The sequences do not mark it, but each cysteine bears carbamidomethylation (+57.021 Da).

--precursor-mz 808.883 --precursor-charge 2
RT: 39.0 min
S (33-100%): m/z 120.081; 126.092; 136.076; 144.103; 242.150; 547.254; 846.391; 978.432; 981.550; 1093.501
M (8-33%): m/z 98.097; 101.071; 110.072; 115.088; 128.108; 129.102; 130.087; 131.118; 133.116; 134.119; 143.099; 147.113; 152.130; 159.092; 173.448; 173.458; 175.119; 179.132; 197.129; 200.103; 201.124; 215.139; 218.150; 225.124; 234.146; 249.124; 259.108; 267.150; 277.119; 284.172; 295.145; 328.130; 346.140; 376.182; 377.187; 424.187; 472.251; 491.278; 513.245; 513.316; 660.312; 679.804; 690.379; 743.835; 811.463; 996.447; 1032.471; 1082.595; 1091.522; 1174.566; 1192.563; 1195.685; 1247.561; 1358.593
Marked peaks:
y1	147.113
y2	284.172
y4	513.245
y5	660.312
y6	846.391
y7	1032.471
y10	1247.561
b2	242.150
y1-H2O	129.102
y1-NH3	130.087
y11-NH3	1358.593
y11-NH3++	679.804
y12-NH3++	743.835
b2-NH3	225.124
immonium Q	101.071
immonium H	110.072
immonium F	120.081
immonium W	159.092
Top candidate: IQQGSAWWFNDHK
Reliability: 99%
Calculated mass: 1615.7532 Da
Intensity explained: 27%
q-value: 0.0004
Residues whose order the peaks leave open: I1-Q2, G4-A6, N10-D11

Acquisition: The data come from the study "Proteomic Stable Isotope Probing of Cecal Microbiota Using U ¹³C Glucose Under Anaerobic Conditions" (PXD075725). Sample details: organism: mouse cecal microbiota; treatment: 100% U-13C glucose labelling; medium: deoxygenated M9 medium with 0.3 g/L sodium thioglycolate; setting: anaerobic incubation. Enzyme used for proteolysis: trypsin. Instrument: Orbitrap Fusion Lumos, HCD.